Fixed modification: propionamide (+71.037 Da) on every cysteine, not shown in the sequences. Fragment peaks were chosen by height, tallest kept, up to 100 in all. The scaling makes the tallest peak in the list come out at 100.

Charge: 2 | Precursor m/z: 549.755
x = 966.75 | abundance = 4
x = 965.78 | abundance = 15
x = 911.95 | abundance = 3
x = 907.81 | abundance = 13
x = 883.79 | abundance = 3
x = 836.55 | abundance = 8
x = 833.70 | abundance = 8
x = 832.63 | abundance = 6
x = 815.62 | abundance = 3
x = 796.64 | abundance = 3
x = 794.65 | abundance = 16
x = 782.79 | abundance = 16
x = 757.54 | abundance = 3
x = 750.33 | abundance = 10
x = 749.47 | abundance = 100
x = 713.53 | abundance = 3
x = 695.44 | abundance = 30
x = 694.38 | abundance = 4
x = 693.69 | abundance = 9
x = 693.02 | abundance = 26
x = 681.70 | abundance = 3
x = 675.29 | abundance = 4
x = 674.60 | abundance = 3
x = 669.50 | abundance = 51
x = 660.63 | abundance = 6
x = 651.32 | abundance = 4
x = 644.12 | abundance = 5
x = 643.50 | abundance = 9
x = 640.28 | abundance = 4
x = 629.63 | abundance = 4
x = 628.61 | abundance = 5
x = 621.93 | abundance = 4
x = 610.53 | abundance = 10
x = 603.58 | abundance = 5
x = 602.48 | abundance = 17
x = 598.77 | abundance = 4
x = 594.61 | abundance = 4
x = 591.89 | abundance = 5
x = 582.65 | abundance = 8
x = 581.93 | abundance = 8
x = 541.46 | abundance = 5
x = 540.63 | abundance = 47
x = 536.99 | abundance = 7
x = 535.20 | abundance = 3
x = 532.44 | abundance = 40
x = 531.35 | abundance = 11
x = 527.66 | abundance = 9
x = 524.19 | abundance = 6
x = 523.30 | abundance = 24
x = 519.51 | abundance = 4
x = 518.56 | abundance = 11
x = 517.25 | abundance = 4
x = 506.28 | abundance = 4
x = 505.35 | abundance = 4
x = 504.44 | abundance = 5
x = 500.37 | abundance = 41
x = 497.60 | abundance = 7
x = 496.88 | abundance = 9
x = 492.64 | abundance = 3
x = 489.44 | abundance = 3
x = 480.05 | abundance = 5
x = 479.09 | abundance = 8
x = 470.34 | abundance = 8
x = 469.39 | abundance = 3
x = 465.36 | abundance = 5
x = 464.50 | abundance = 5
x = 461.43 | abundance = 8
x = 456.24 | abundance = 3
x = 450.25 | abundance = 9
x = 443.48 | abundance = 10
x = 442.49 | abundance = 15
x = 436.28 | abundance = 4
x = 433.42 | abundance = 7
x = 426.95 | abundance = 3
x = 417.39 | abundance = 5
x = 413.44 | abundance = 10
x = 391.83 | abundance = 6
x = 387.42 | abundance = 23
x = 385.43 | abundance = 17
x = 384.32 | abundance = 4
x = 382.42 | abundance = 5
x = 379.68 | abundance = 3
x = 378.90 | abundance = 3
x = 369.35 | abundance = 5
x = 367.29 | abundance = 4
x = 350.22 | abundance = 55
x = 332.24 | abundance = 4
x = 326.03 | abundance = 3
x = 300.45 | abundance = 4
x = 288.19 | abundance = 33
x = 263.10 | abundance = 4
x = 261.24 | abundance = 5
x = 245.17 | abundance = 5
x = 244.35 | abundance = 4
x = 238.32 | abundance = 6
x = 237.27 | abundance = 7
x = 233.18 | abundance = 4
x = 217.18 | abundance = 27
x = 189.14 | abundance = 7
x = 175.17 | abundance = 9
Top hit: LVEM[Oxidation]LFSED (prob. 95%)
Modified residues: oxidation on M4; Molecular formula: C48H75N9O18S; Calculated mass: 1097.4951 Da; Intensity explained: 25%; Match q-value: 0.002; Source protein: Thioredoxin domain-containing protein 17 (TXNDC17, Q9BRA2); Position in protein: 115-123; Taxon: Homo sapiens; Observed mass: 1097.495 Da; Residues the ladder does not order: L1-M4, E8-D9
Explained peaks:
- y2-H2O, 245.17
- y3-H2O, 332.24
- y3, 350.22
- b4, 489.44
- precursor-H2O++, 540.63
- b5, 602.48
- b5 isotope, 603.58
- y5, 610.53
- b6, 749.47
- b6 isotope, 750.33
- b7, 836.55

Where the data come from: Source species: Homo sapiens. Sample conditions: material: neurons. Proteolytic enzyme: trypsin. The instrument in this experiment was LTQ Orbitrap Velos; ions were fragmented by CID. Low-resolution MS/MS; allow 0.5 m/z on fragment masses.